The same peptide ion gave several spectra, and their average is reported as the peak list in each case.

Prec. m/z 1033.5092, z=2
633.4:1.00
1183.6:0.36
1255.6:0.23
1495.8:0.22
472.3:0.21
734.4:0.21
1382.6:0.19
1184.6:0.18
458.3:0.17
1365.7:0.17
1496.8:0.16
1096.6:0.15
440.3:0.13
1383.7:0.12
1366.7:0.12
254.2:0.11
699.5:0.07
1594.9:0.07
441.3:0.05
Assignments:
- y5, 633.4
- y6 +T, 734.4
- y9 +FNT, 1096.6
- y10 +S, 1183.6
- y12 +QA, 1382.6
- y13 +L, 1495.8
- y14 +V, 1594.9
- b5, 472.3
- y12-17, 1365.7
- b3-18, 254.2
- y10 13C, 1184.6
- y12-17 13C, 1366.7
- y12 13C, 1383.7
- y13 13C, 1496.8
Hits:
#1 AISAEVLQASFNTTPEMEK (90%)
Monoisotopic mass: 2065.0038 Da | Bonds covered: 7 of 18 | Residues the ladder does not order: A1-E5, Q8-A9, F11-T13, P15-K19

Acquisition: Organism(s): Zea mays. Ion dissociation was performed by HCD. Fragment m/z values are accurate only to about 0.5.